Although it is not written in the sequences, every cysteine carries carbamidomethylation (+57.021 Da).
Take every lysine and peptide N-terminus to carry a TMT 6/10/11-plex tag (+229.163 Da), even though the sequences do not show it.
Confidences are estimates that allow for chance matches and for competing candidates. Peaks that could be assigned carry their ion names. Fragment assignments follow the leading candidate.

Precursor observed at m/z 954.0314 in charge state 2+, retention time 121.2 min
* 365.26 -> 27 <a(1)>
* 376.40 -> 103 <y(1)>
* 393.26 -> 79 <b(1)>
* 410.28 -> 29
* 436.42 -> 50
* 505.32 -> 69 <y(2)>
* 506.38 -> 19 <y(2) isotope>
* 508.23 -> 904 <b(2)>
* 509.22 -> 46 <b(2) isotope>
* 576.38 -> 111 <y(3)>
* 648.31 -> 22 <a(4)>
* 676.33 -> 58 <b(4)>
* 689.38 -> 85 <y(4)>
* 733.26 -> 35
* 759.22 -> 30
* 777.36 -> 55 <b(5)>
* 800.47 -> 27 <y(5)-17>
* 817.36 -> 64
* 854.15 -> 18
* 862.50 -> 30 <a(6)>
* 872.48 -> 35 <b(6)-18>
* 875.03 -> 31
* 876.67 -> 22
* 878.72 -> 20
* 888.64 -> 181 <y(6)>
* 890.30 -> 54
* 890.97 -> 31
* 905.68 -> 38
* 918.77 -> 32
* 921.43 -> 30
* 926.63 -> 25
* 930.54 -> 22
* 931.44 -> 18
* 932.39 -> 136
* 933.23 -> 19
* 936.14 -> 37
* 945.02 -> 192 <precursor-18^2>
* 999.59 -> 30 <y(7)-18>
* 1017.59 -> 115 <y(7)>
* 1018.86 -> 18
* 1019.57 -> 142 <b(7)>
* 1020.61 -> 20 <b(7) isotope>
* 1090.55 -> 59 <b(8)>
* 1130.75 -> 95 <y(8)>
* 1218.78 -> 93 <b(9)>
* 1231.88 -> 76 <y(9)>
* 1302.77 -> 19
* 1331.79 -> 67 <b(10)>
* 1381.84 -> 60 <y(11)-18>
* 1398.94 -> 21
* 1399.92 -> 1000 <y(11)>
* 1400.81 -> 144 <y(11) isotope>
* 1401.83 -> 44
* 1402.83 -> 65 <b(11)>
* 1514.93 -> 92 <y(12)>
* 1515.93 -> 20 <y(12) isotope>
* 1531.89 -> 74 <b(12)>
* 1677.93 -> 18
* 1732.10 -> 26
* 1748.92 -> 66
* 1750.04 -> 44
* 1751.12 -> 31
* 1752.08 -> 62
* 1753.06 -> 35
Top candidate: YDPATLEAQLAEK
How sure: 99%
Monoisotopic mass: 1906.0453 Da
Bond coverage: 11 of 12
Protein's organism: Paratrimastix pyriformis

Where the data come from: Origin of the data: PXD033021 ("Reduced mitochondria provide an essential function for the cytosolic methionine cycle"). The biological material was derived from Paratrimastix pyriformis. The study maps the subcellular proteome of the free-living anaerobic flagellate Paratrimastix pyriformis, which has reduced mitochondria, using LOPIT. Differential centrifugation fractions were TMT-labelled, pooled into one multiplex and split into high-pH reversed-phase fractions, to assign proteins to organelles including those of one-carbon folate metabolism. Recorded for this sample: material: cells; tmt channels: differential centrifugation subcellular fractions (LOPIT). Enzyme used for proteolysis: trypsin. Run on Orbitrap Fusion, fragmented with CID. The fragment scans are low resolution (about ±0.5 m/z).